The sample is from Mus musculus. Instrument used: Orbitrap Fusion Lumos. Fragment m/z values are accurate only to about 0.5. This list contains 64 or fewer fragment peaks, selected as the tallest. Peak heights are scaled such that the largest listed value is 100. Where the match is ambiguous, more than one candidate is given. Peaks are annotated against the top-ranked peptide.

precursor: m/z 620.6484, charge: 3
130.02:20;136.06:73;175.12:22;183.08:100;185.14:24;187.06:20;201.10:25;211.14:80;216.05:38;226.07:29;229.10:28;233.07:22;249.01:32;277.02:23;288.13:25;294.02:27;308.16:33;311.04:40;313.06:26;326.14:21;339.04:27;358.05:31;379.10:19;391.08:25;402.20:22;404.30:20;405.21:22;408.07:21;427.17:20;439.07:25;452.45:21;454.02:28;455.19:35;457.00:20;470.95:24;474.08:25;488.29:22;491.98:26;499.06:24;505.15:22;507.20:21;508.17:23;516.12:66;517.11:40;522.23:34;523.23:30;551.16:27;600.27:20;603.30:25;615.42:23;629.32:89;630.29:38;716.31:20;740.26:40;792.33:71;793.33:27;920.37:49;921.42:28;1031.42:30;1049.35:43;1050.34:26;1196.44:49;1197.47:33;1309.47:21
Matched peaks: {"175.12": "y1 +R", "288.13": "y2 +L", "402.20": "y3 +N", "516.12": "y4 +N", "629.32": "y5 +I", "792.33": "y6 +Y", "920.37": "y7 +Q", "1049.35": "y8 +E", "1196.44": "y9 +F", "1309.47": "y10 +L", "226.07": "b2 +[Ammonia-loss]-QN", "339.04": "b3 +L", "454.02": "b4 +D", "551.16": "b5 +P", "470.95": "b8++ +LFE", "499.06": "y4-NH3", "311.04": "a3", "136.06": "imm. Y", "630.29": "y5 M+1", "793.33": "y6 M+1", "921.42": "y7 M+1", "1050.34": "y8 M+1", "1197.47": "y9 M+1"}
Shortlist:
* [Ammonia-loss]-QNLDPLFEQYINNLR | 99%
Chemical formula: C84H126N22O26
Theoretical neutral mass: 1858.9214 Da
Precursor error: +1.1 ppm
Bonds covered: 13 of 14
Source protein: Keratin, type II cytoskeletal 5 (Krt5, Q922U2)
Species: Mus musculus
Precursor neutral mass: 1858.923 Da